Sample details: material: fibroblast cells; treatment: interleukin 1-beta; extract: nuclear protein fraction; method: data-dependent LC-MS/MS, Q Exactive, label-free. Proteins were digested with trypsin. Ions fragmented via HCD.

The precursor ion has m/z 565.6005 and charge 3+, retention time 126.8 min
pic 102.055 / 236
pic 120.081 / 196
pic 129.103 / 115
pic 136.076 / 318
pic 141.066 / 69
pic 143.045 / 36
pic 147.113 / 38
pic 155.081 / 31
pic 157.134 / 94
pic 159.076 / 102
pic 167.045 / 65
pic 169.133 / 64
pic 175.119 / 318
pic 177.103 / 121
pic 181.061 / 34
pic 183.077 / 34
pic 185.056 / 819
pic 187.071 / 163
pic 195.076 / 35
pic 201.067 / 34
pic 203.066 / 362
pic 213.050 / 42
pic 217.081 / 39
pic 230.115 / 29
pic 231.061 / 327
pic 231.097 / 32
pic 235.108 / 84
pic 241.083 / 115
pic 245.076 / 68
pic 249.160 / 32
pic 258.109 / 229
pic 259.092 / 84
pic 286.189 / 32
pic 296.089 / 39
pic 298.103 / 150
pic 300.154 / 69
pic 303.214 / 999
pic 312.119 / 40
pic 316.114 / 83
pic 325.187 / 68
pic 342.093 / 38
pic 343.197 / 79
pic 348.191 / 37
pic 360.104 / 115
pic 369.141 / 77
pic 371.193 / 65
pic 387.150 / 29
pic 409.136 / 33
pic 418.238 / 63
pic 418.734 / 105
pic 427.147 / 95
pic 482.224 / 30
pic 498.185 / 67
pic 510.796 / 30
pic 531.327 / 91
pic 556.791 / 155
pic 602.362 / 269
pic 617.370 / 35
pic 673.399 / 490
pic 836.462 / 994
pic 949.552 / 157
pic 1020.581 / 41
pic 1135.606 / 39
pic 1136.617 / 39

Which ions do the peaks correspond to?
y1+ = 175.119, y2+ = 303.214, y3+ = 418.238, y4+ = 531.327, y5+ = 602.362, y6+ = 673.399, y7+ = 836.462, y7++ = 418.734, y8+ = 949.552, y9+ = 1020.581, y9++ = 510.796, y10+ = 1135.606, b2+ = 231.061, b3+ = 360.104, y2-NH3+ = 286.189, b2-H2O+ = 213.050, b3-H2O+ = 342.093, a2+ = 203.066, internal AD-CO = 159.076, internal AD = 187.071, internal DE-CO = 217.081, internal EE-CO = 231.097, internal YA = 235.108, internal EE-H2O = 241.083, internal DE = 245.076, internal ADA = 258.109, internal EE = 259.092, internal EAD-H2O = 298.103, internal DAI = 300.154, internal EAD = 316.114, internal AIY = 348.191, internal ADAI = 371.193, internal EADA = 387.150, imm. E = 102.055, imm. Y = 136.076, y10+ isotope = 1136.617

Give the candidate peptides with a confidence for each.
DDEEADAIYAALDKR, 0.99

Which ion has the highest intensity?
m/z 303.214 is assigned as y2+, that is, the last 2 residues (KR), charge 1+.

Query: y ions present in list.
y1, y2, y3, y4, y5, y6, y7, y8, y9 and y10.

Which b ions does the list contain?
b2 and b3.